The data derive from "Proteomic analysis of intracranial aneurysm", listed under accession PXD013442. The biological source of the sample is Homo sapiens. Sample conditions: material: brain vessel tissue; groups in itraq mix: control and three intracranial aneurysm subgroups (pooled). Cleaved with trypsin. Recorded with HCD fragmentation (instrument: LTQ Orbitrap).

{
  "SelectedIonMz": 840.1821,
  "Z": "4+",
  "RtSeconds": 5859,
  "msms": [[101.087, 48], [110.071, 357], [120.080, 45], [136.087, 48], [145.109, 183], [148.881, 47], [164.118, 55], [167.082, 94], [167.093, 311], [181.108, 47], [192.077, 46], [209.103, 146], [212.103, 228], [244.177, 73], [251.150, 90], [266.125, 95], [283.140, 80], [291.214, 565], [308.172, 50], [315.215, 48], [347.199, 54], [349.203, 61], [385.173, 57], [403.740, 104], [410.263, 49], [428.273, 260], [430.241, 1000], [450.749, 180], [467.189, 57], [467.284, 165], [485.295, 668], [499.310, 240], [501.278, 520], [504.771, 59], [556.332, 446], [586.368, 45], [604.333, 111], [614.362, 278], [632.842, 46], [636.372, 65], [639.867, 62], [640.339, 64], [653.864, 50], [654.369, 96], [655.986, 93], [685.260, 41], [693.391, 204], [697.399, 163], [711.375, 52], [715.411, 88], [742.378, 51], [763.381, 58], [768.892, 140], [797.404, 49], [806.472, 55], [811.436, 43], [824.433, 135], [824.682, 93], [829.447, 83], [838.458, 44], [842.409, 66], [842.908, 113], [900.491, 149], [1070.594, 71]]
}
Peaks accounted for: 430.241 = b3 | 485.295 = y2 | 291.214 = y1 | 501.278 = b4 | 556.332 = y3 | 110.071 = Imm-H | 614.362 = b5 | 212.103 = internal PN | 693.391 = y4 | 145.109 = cleaved tag | 467.284 = y2-H2O | 697.399 = b6-H2O | 900.491 = b8 | 209.103 = internal AH | 768.892 = b14 2+ | 842.908 = b15 2+ M+1 | 604.333 = b11 2+ | 403.740 = y5 2+ | 266.125 = internal AH(+57.02) | 251.150 = internal LH | 715.411 = b6 | 829.447 = b7 | 283.140 = internal PNA | 244.177 = b1 | 1070.594 = b10 | 842.409 = b15 2+ | 504.771 = y7 2+ | 763.381 = y19 3+ | 467.189 = internal HVDD | 806.472 = y5 | 347.199 = y4 2+ | 711.375 = b13 2+ | 653.864 = b12 2+ | 308.172 = internal VAH | 315.215 = b2 | 181.108 = internal AH-CO | 586.368 = a5 | 811.436 = b7-H2O
Sequences that fit:
1) (+144.10)-VADALTNAVAHVDDM(+15.99)PNALSALSDLHAH(+57.02)K(+144.10) (prob. 40%)
2) (+144.10)-VADALTNAVAHVDDM(+15.99)PNALSALSDLH(+57.02)AHK(+144.10) (prob. 30%)
Localization is not certain.